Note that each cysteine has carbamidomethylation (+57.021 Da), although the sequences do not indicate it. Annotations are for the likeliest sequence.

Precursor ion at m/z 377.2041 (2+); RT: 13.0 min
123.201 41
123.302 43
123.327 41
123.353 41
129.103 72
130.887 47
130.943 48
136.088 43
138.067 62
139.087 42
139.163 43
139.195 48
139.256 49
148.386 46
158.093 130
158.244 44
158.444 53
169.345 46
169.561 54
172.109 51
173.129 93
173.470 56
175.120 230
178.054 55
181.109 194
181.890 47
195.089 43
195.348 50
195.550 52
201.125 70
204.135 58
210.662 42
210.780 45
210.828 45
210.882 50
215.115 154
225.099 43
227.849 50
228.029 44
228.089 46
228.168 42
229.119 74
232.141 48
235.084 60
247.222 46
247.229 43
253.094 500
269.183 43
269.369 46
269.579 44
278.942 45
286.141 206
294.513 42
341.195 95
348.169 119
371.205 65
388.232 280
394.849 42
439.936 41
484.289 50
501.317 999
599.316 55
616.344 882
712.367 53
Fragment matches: 175.120 = y1+ +R | 232.141 = y2+ +G | 388.232 = y4+ +GV | 501.317 = y5+ +L | 616.344 = y6+ +D | 253.094 = b2+ +HD | 158.093 = y1-NH3+ | 215.115 = y2-NH3+ | 371.205 = y4-NH3+ | 484.289 = y5-NH3+ | 599.316 = y6-NH3+ | 235.084 = b2-H2O+ | 348.169 = b3-H2O+ | 225.099 = a2+ | 201.125 = int(DL-CO) | 229.119 = int(DL) | 286.141 = int(DLG)
Best hit: HDLGVGR
Posterior probability: 0.99
Chemical formula: C31H52N12O10
Calculated mass: 752.3929 Da
Matched intensity: 62%
Bond coverage: 5 of 6
Measured neutral mass: 752.394 Da

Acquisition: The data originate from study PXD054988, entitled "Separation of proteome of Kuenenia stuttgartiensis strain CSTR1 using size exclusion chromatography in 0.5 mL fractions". Sampled organism(s): Candidatus Kuenenia stuttgartensis. Conditions of this sample: run type: fraction series; strain: CSTR1; material: cell extract; extract: size exclusion fraction F17 (0.5 mL); fraction: F17. Cleavage enzyme: trypsin. Instrument: Orbitrap Fusion, HCD.